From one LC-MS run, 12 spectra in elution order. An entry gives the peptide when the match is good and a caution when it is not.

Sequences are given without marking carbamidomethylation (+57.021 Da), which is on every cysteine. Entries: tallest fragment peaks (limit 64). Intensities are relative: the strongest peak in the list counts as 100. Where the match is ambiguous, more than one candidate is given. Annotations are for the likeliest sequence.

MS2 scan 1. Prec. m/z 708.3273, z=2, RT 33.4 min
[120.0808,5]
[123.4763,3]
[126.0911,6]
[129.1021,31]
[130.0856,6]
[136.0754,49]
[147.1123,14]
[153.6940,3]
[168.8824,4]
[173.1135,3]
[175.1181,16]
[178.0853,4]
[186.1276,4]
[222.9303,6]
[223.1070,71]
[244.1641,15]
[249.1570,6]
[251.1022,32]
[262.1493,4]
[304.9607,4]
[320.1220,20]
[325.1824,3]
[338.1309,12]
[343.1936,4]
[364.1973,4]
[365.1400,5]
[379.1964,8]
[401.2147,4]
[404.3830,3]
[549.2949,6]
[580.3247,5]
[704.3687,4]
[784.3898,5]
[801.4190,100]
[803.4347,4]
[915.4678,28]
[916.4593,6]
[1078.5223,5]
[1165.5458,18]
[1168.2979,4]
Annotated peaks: 801.42: y8+, 223.11: a2+, 136.08: immonium Y, 251.10: b2+, 915.47: y9+, 320.12: b3-H2O+, 1165.55: y11+, 175.12: y1+, 338.13: b3+, 1078.52: y10+, 784.39: y8-NH3+, 704.37: y7+, 401.21: y8++, 262.15: y2+
Candidate sequences:
* SYSYNPSGQGLSR, 99%
Theoretical neutral mass: 1414.6477 Da | Cleavages seen: 7 of 12 | Source protein: BAG family molecular chaperone regulator 4 (Bag4, Q8CI61) | Location: 299-311 | Order taken from the database: S1-Y2, S7-L11

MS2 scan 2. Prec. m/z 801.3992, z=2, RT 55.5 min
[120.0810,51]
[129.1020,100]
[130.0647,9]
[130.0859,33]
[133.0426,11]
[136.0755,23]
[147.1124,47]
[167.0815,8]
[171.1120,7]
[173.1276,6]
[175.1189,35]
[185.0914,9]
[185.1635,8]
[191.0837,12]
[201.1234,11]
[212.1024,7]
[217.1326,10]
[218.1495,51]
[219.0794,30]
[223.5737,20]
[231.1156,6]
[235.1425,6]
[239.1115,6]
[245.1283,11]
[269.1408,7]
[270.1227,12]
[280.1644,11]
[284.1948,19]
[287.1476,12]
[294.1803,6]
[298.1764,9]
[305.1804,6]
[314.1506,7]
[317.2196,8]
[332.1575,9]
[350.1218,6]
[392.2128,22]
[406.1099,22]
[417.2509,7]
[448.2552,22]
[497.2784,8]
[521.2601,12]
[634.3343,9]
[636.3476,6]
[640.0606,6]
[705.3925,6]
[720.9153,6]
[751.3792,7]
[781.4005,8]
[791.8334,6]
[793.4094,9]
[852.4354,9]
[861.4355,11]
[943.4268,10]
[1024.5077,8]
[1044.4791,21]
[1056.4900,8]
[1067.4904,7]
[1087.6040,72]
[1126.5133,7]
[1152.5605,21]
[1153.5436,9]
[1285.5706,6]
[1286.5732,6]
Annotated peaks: 129.10: y1-H2O+, 120.08: immonium F, 218.15: y2+, 147.11: y1+, 130.09: y1-NH3+, 448.26: y4+, 1044.48: y9+, 245.13: b2+, 280.16: int PSL-H2O, 201.12: y2-NH3+, 943.43: y8+, 217.13: a2+, 332.16: b3+, 298.18: int PSL, 317.22: y3+, 314.15: b3-H2O+, 1286.57: b11+ isotope, 1285.57: b11+
Candidate sequences:
* FPSLLTHNEN(deam)MVAK, 50%
* FPSLLTHN(deam)ENMVAK, 45%
These differ only in where the modification sits.
Source protein: Large ribosomal subunit protein uL1 (Rpl10a, P53026) | Location: 134-147

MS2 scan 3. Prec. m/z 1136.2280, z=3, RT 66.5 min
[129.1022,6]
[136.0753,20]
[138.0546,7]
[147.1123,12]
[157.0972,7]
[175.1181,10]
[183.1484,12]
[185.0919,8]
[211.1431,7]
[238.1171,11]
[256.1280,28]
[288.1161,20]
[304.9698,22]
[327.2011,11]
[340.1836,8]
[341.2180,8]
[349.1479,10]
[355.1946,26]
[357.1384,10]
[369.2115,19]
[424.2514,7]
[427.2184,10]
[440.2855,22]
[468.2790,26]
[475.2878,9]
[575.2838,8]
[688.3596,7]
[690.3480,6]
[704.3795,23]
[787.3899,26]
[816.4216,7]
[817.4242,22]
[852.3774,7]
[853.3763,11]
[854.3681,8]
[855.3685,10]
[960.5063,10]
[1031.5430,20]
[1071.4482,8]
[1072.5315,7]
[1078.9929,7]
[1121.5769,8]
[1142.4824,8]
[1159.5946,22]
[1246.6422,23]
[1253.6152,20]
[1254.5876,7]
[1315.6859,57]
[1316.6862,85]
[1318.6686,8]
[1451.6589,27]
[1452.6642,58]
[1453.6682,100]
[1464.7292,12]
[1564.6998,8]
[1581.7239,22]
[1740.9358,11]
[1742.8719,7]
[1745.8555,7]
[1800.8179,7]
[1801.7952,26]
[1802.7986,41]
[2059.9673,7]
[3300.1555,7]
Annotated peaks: 1246.64: y12+, 1159.59: y11+, 288.12: b3+, 1253.62: y24++, 1031.54: y9+, 147.11: y1+, 1464.73: y14+, 960.51: y8+, 357.14: b4-H2O+, 475.29: y4+, 129.10: y1-H2O+
Candidate sequences:
* TADSVSPLEPPTKDTFPSAFASGAAQQTQTQVK selected as M+1, 90%
Theoretical neutral mass: 3404.6736 Da | Cleavages seen: 9 of 32 | Source protein: Synergin gamma (Synrg, Q5SV85) | Location: 571-603 | Order taken from the database: T1-D3, S4-E9, P10-A19, F20-A21, G23-A24, Q26-Q29, T30-V32

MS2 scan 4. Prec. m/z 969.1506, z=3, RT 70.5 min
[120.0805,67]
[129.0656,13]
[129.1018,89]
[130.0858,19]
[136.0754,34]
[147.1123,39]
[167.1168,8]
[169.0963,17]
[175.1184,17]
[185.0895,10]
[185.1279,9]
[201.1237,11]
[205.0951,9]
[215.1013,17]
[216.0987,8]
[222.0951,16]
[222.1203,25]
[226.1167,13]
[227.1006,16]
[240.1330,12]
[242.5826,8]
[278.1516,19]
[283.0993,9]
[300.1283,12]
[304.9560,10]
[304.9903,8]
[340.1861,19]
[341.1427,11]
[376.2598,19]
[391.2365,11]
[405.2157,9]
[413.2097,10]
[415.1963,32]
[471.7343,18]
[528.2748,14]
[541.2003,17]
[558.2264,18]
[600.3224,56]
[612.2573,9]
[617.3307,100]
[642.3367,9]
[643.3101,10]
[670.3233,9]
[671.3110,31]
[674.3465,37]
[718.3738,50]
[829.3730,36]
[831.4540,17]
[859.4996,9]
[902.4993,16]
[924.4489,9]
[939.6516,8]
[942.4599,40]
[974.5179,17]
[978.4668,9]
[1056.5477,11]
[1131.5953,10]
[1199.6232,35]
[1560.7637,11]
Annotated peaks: 617.33: y5+, 129.10: y1-H2O+, 120.08: immonium F, 718.37: y6+, 942.46: b8+, 147.11: y1+, 829.37: b7+, 415.20: b7++, 278.15: y2+, 340.19: int PEI, 130.09: y1-NH3+, 471.73: b8++, 831.45: y7+, 227.10: int PE, 902.50: y8+, 528.27: b9++, 240.13: b2-H2O+, 300.13: int NNA, 201.12: int LS, 391.24: y3+, 185.09: b3-H2O++, 413.21: int NNAL, 924.45: b8-H2O+, 185.13: int AL, 205.10: int GF, 216.10: int SQ
Candidate sequences:
* KEEGFTHILLSSQTSDNNALTPEIMK selected as M+2, 90%
Theoretical neutral mass: 2902.4382 Da | Cleavages seen: 10 of 25 | Source protein: Chromodomain Y-like protein 2 (Cdyl2, Q9D5D8) | Location: 253-278 | Order taken from the database: K1-H7, L10-N18, P22-E23

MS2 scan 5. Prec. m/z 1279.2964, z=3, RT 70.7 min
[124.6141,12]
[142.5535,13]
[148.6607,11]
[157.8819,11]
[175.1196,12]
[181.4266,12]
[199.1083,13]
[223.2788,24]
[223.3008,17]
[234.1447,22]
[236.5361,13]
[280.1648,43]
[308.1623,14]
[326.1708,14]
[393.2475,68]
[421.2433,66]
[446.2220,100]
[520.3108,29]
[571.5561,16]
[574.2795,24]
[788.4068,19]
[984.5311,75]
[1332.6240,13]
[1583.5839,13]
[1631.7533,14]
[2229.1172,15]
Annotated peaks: 446.22: y4+, 984.53: y10+, 421.24: b4-H2O+, 520.31: b5-H2O+, 574.28: y6+, 234.14: y2+, 788.41: y8+, 326.17: b3+, 308.16: b3-H2O+, 199.11: a2+
Candidate sequences:
* EPVLVQTTDSSPSRPASSASFVASTESMPVTLGAPDSK selected as M+2, 60%

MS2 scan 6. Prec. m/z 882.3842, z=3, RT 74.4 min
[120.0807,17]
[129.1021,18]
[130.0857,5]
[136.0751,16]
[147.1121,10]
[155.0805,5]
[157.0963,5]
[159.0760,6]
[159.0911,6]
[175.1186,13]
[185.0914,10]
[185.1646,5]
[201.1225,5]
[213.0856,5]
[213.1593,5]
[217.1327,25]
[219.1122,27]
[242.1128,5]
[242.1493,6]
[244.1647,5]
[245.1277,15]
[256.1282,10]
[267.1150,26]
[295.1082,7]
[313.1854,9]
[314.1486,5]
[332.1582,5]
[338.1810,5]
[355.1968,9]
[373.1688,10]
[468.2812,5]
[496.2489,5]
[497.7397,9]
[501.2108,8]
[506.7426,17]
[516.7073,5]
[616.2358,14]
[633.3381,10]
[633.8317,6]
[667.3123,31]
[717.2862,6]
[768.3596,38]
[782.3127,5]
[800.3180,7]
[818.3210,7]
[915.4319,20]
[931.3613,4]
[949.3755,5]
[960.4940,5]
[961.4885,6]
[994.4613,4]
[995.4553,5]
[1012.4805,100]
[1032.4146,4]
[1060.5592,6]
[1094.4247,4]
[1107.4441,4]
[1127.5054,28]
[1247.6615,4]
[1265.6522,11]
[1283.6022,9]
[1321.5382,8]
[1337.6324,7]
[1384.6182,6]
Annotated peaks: 1012.48: y9+, 768.36: y7+, 667.31: y6+, 1127.51: y10+, 267.12: a2+, 217.13: int PF-CO, 915.43: y8+, 129.10: int GV-CO, 120.08: immonium F, 506.74: y9++, 136.08: immonium Y, 245.13: int PF, 175.12: y1+, 373.17: int TGVD, 185.09: int DP-CO, 497.74: y9-H2O++, 1283.60: y12+, 501.21: int PGSAGM, 295.11: b2+, 159.08: int SA, 496.25: y4+, 155.08: int PG, 995.46: y9-NH3+, 157.10: int GV, 242.11: int PGS, 213.09: int DP, 338.18: y2+, 994.46: y9-H2O+, 1094.42: b11-H2O+
Candidate sequences:
* YMPGSAGMDTTM(ox)TGVDPFTGNSAYR selected as M+2, 70%
* YMPGSAGM(ox)DTTMTGVDPFTGNSAYR selected as M+2, 15%
These differ only in where the modification sits.
Source protein: Phospholipase A-2-activating protein (Plaa, P27612) | Location: 500-524

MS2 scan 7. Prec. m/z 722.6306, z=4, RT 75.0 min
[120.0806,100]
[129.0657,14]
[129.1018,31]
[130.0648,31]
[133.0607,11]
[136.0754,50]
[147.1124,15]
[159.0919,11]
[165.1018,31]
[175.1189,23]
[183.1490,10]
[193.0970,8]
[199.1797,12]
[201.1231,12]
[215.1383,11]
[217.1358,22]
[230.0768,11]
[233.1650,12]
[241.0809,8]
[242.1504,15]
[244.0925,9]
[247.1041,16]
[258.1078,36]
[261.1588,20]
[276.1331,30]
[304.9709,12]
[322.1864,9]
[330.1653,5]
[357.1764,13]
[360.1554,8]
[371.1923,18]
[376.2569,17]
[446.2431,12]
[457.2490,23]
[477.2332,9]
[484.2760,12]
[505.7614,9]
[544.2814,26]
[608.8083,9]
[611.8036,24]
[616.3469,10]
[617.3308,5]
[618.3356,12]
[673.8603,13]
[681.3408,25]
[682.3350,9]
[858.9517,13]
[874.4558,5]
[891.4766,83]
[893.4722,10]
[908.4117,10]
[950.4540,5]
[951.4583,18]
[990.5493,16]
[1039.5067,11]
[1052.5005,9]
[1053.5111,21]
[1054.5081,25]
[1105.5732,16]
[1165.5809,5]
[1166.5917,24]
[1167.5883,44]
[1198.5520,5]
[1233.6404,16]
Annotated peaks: 891.48: y8+, 258.11: b2+, 544.28: y5+, 681.34: y6+, 175.12: y1+, 457.25: y4+, 371.19: int IGAE, 990.55: y9+, 1233.64: y11+, 1105.57: y10+, 242.15: int IGA, 357.18: int LQD, 673.86: y12++, 858.95: y16++, 446.24: y8++, 484.28: int EILQ, 1039.51: b10-NH3+, 608.81: y11-NH3++, 241.08: b2-NH3+, 874.46: y8-NH3+
Candidate sequences:
* QEQSKPASSLIGAEILQDVPIHSPANR selected as M+2, 90%
Theoretical neutral mass: 2884.5043 Da | Cleavages seen: 11 of 26 | Source protein: Protein NPAT (Npat, Q8BMA5) | Location: 1227-1253 | Order taken from the database: Q1-E2, Q3-I11, G12-I15, P20-I21, P24-N26

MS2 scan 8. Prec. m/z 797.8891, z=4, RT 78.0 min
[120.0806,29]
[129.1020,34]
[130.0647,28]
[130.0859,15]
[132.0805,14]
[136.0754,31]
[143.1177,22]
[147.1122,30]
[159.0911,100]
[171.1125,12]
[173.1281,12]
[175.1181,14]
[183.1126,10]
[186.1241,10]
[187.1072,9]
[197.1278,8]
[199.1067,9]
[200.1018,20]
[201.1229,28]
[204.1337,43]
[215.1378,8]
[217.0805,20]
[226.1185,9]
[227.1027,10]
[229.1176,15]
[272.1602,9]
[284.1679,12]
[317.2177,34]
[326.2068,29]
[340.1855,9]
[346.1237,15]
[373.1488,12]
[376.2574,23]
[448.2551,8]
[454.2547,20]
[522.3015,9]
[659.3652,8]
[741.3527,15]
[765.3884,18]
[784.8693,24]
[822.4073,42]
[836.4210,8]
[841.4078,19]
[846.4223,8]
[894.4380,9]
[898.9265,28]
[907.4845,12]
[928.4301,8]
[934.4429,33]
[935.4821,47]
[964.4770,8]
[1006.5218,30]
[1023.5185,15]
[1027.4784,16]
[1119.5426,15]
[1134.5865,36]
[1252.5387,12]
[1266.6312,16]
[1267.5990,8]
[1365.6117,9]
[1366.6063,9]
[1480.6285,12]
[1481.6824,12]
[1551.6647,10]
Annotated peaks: 159.09: immonium W, 935.48: b9+, 204.13: y2+, 822.41: b8+, 1134.59: b11+, 129.10: y1-H2O+, 317.22: y3+, 934.44: y16++, 1006.52: b10+, 147.11: y1+, 120.08: immonium F, 201.12: int VT, 898.93: y15++, 784.87: y13++, 143.12: a2+, 200.10: int AQ, 841.41: y14++, 765.39: b7+, 1027.48: y17++, 741.35: y12++, 1119.54: y9+, 130.09: y1-NH3+, 229.12: int DL, 171.11: b2+, 1481.68: y12+, 173.13: int VT-CO, 373.15: int WAD, 183.11: int VT-H2O, 186.12: y2-H2O+, 522.30: b5+, 272.16: b3+, 187.11: y2-NH3+, 846.42: y7+, 1267.60: y22-NH3++, 215.14: int TL, 197.13: int TL-H2O
Candidate sequences:
* AVTLHDQGIAQWADLSSQFCLREEDIGK selected as M+1, 99%
Theoretical neutral mass: 3186.5404 Da | Cleavages seen: 18 of 27 | Order taken from the database: A1-V2, L4-H5, D6-Q7, S17-F19, C20-L21, R22-D25

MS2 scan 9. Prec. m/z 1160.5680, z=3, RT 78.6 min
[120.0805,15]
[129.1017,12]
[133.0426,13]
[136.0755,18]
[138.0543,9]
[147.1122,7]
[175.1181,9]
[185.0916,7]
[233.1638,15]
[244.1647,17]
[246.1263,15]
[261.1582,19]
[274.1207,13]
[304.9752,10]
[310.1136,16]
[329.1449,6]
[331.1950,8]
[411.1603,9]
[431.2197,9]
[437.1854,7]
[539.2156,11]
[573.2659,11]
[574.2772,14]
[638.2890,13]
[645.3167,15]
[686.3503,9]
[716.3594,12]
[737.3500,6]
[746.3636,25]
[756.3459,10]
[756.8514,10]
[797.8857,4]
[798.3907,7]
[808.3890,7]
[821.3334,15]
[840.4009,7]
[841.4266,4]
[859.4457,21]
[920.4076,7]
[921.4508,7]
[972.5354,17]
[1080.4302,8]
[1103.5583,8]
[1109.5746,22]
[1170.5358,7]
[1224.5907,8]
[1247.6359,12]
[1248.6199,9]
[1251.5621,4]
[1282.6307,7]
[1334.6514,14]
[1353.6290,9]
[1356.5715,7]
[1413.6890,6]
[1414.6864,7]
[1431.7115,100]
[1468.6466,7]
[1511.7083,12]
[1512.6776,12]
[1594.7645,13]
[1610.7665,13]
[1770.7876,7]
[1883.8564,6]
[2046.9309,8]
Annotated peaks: 1109.57: y10+, 136.08: immonium Y, 310.11: b3+, 638.29: b6+, 539.22: b5+, 175.12: y1+, 1353.63: y12+, 411.16: b4+, 1224.59: y11+, 1468.65: y13+, 808.39: b8+, 737.35: b7+
Candidate sequences:
* DGHTQVVALLVAHGAEVNAQDEN(deam)GYTALTWAAR selected as M+1, 90%
Theoretical neutral mass: 3477.6913 Da | Cleavages seen: 11 of 32 | Source protein: Ankyrin repeat, SAM and basic leucine zipper domain-containing protein 1 (Asz1, Q8VD46) | Location: 159-191 | Order taken from the database: D1-H3, L9-Q20, G24-A32

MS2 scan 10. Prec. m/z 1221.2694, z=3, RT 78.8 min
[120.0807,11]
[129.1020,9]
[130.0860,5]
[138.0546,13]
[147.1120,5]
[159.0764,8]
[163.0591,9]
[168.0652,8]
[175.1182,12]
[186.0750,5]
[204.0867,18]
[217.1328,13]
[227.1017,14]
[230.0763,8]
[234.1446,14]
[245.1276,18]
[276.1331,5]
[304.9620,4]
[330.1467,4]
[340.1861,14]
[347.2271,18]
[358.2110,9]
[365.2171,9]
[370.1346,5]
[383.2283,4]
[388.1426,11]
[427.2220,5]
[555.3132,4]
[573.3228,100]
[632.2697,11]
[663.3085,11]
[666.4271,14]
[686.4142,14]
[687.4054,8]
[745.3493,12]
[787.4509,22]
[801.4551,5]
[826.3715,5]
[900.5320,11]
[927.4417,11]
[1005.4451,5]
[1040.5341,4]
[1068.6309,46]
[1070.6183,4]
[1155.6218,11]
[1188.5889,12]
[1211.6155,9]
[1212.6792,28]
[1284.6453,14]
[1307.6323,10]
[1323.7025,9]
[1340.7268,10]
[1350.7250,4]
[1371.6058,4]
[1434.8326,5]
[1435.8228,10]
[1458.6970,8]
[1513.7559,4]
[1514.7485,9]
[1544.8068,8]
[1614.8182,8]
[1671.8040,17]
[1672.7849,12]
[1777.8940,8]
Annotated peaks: 573.32: y5+, 1068.63: y10+, 1212.68: y12+, 787.45: y7+, 245.13: a3+, 347.23: y3+, 1671.80: b15+, 340.19: int LPE, 686.41: y6+, 227.10: int PE, 234.14: y2+, 745.35: b7+, 1188.59: b11+, 120.08: immonium F, 388.14: b4+, 632.27: b6+, 900.53: y8+, 1340.73: y13+, 1323.70: y13-NH3+, 129.10: y1-H2O+, 358.21: int PFI, 1514.75: y28++, 1544.81: y15+, 230.08: int ND, 159.08: b2+, 370.13: b4-H2O+, 130.09: y1-NH3+, 276.13: int FQ, 147.11: y1+, 1371.61: b26-H2O++, 383.23: int PALT, 555.31: y5-H2O+, 330.15: int PMT
Candidate sequences:
* GTNDPFISVTRPEQEPMTDGFQGSPALTLPELSK selected as M+2, 98%
Theoretical neutral mass: 3658.7825 Da | Cleavages seen: 17 of 33 | Source protein: Protein cramped-like (Cramp1, Q6PG95) | Location: 1029-1062 | Order taken from the database: G1-T2, N3-D4, P5-F6, S8-R11, P12-E15, P16-D19, G20-F21, G23-S24, P25-A26, P30-E31

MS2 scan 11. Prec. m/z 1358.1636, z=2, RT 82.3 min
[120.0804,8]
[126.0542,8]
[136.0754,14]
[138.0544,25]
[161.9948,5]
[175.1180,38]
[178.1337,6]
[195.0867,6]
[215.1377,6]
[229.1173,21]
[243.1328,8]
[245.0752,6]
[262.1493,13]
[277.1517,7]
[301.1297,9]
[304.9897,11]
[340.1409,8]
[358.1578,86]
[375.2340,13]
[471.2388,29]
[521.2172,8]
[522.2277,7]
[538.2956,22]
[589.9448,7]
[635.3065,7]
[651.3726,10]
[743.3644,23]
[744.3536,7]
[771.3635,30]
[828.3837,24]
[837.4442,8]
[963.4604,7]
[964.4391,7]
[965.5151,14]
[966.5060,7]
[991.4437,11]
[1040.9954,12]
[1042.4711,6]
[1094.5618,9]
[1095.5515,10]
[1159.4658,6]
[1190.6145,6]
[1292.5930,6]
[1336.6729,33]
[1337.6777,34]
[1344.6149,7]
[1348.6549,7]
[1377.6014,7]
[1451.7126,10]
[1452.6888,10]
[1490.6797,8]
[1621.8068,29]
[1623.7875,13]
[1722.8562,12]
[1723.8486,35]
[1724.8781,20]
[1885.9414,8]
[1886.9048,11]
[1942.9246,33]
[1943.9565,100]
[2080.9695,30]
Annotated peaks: 358.16: b3+, 175.12: y1+, 1723.85: y14+ isotope, 1337.68: y10+ isotope, 1942.92: y16+, 1336.67: y10+, 771.36: b6+, 471.24: b4+, 1621.81: y13+, 828.38: b7+, 743.36: a6+, 538.30: y4+, 229.12: b2+, 965.52: y7+, 136.08: immonium Y, 375.23: y3+, 262.15: y2+, 1722.86: y14+, 991.44: b8+, 651.37: y5+, 1451.71: y11+, 1094.56: y8+, 301.13: int YH, 521.22: int DELY, 243.13: int EL, 837.44: y6+, 1885.94: y15+, 963.46: y16-NH3++, 1348.65: precursor-NH3++, 277.15: int LY, 1377.60: b12+, 195.09: int HG, 245.08: int DE, 215.14: int EL-CO
Candidate sequences:
* IDELYHGYTGLDLEEQWLYLSR selected as M+2, 98%
Theoretical neutral mass: 2712.3071 Da | Cleavages seen: 17 of 21 | Source protein: Meiosis-specific coiled-coil domain-containing protein MEIOC (Meioc, A2AG06) | Location: 225-246 | Order taken from the database: I1-D2, Y5-H6, G10-L11, L13-E14

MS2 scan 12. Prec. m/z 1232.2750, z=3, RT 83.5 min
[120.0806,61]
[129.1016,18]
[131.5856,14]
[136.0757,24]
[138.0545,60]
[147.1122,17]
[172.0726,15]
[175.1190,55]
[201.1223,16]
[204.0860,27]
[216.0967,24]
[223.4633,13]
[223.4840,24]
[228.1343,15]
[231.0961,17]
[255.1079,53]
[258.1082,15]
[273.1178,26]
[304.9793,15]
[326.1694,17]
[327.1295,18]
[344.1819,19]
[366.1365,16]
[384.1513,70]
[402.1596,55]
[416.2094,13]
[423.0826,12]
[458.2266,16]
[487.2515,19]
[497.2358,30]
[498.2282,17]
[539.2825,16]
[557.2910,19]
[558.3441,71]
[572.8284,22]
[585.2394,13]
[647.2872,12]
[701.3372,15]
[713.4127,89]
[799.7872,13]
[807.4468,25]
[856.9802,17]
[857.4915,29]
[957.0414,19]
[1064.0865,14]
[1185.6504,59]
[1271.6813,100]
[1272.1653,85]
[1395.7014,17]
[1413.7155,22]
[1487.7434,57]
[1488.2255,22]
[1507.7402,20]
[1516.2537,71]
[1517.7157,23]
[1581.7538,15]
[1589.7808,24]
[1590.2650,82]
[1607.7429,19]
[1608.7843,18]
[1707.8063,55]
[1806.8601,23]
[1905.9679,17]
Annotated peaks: 1271.68: y24++, 713.41: y13++, 1516.25: y29++, 558.34: y4+, 384.15: b4-H2O+, 120.08: immonium F, 1185.65: y22++, 1487.74: y28++, 402.16: b4+, 175.12: y1+, 255.11: b3-H2O+, 497.24: b5-H2O+, 273.12: b3+, 807.45: y15++, 216.10: int NT, 1589.78: y30++, 572.83: y10++, 1507.74: y29-NH3++, 344.18: int TEL, 957.04: y18++, 498.23: b5-NH3+, 326.17: int TEL-H2O, 856.98: y16++, 231.10: int TE, 458.23: int NTEL, 201.12: int LS, 172.07: b2+, 701.34: b7-H2O+, 228.13: int IN
Candidate sequences:
* GNTELFGGEMDGDNETLSIVSTPLASASLLDINRR selected as M+2, 90%
Theoretical neutral mass: 3691.7999 Da | Cleavages seen: 15 of 34 | Source protein: Integrator complex subunit 5 (Ints5, Q8CHT3) | Location: 699-733 | Order taken from the database: G1-N2, G8-D11, G12-D13, N14-L17, S18-I19, S21-T22, P23-A25, S26-D31, I32-R34

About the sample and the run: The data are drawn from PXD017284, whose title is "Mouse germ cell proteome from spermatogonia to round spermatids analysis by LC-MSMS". The sample was obtained from Mus musculus. Sample details: material: male germ cells; fraction: fraction 3. The protein sample was treated with trypsin for digestion. Note that the data were acquired on Q Exactive HF with HCD fragmentation.